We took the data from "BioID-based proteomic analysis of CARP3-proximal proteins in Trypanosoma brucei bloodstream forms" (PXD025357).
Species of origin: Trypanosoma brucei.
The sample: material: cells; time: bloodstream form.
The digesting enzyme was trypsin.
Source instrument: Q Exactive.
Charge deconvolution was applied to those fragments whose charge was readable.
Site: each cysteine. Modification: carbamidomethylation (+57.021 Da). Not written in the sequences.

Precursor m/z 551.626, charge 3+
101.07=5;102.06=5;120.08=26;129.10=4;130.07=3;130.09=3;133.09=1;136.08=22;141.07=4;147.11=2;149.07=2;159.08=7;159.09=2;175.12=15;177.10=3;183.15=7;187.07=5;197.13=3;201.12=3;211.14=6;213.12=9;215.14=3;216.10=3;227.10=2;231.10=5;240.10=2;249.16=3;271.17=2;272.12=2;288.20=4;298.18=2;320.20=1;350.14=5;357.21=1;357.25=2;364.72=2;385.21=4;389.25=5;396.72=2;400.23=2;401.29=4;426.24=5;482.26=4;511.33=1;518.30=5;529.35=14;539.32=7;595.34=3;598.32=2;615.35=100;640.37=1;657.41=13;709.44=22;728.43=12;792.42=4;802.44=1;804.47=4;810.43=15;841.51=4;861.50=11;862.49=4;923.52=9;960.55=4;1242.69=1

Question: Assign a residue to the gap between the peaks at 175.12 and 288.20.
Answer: The difference is 113.08, which corresponds to leucine or isoleucine (L/I), residue mass 113.08.

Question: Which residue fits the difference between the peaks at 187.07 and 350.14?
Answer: Gap of 163.07 observed, consistent with residue mass 163.06 for tyrosine (Y).

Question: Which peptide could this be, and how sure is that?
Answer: GEYLTEVGFQQLLR
Match probability: 99%

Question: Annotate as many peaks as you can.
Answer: 101.07 (immonium Q), 102.06 (immonium E), 120.08 (immonium F), 136.08 (immonium Y), 159.08 (a2), 175.12 (y1), 187.07 (b2), 271.17 (y2-NH3), 288.20 (y2), 350.14 (b3), 401.29 (y3), 511.33 (y4-H2O), 529.35 (y4), 640.37 (y5-NH3), 657.41 (y5), 804.47 (y6), 861.50 (y7)

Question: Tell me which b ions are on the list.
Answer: b2 and b3.